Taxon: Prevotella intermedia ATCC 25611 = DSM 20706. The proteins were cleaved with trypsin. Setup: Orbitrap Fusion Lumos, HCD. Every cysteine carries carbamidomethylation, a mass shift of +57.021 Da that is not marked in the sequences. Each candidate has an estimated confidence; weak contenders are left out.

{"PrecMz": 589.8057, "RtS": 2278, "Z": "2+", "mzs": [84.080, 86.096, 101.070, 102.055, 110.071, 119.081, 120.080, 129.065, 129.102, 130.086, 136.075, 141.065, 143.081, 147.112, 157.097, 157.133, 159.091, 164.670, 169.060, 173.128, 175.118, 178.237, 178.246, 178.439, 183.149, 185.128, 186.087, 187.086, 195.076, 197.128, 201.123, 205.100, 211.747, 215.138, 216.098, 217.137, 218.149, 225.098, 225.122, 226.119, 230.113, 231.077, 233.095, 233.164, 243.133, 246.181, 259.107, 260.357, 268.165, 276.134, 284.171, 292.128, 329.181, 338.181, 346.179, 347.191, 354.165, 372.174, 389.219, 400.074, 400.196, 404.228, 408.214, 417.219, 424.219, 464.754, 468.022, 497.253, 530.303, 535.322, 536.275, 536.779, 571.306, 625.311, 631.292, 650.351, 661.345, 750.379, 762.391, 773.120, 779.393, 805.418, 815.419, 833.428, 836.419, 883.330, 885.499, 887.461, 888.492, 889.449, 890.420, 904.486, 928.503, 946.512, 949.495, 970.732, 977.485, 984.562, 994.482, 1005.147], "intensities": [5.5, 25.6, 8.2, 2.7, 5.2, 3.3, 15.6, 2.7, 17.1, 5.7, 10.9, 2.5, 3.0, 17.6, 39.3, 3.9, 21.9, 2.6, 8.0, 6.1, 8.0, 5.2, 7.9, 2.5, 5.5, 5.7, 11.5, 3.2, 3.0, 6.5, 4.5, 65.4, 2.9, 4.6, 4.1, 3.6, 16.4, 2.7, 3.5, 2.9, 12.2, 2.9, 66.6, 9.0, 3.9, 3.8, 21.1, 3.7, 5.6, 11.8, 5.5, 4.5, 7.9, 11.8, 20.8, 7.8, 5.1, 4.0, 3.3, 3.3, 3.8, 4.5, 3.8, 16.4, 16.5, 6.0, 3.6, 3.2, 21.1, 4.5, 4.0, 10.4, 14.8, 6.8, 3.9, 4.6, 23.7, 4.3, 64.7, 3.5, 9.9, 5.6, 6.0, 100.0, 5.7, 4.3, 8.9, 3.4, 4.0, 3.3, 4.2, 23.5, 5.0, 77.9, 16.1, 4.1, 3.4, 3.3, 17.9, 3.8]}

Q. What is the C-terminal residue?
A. Residue: arginine (R).

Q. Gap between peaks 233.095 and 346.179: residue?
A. Peak-to-peak difference 113.084; matches leucine or isoleucine (L/I), residue mass 113.084.

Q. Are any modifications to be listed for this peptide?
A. No, none to report.

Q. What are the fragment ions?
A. 175.118 y1+ +R, 530.303 y4+ +LNQ, 661.345 y5+ +M, 833.428 y7+ +AT, 946.512 y8+ +I, 233.095 b2+ +TM, 346.179 b3+ +I, 417.219 b4+ +A, 762.391 b7+ +TML, 400.196 y3-NH3+, 815.419 y7-H2O+, 408.214 y7-H2O++, 928.503 y8-H2O+, 464.754 y8-H2O++, 631.292 b6-H2O+, 205.100 a2+, 389.219 a4+, 157.133 internal IA-CO, 185.128 internal IA, 86.096 immonium L/I, 101.070 immonium Q

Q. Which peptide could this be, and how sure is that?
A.
1. TMIATMLNQR (99%)

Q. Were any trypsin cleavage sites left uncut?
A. None were missed.

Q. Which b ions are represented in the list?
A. b2, b3, b4 and b7.